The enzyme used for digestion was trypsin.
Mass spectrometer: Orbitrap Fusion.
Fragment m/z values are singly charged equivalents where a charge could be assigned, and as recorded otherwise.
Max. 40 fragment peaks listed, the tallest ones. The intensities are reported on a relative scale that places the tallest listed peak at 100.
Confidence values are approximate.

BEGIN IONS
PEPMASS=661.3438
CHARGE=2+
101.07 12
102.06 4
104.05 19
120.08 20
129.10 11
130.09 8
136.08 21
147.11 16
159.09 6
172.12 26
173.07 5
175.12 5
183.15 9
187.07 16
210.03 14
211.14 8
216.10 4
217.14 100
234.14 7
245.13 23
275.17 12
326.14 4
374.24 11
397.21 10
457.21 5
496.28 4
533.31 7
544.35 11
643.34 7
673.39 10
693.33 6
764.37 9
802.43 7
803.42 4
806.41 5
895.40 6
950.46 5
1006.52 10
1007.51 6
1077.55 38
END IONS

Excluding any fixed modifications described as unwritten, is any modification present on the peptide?
None to report.

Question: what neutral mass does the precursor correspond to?
That works out to 1320.673 Da: (m/z − 1.00728) × 2.

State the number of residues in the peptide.
The peptide is 13 residues long.

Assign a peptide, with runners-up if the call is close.
MIAGFEEGLVGAK, confident, 99%

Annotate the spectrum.
immonium E: 102.06
immonium M: 104.05
immonium F: 120.08
y1-H2O: 129.10
y1-NH3: 130.09
y1: 147.11
internal EG: 187.07
a2: 217.14
b2: 245.13
y3: 275.17
y4: 374.24
y6: 544.35
y7: 673.39
y8: 802.43
y10: 1006.52
y11: 1077.55

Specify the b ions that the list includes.
b2.

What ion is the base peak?
At m/z 217.14 the ion is a2, which denotes the first 2 residues (MI), charge 1+, minus CO.

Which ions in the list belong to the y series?
y1, y3, y4, y6, y7, y8, y10 and y11.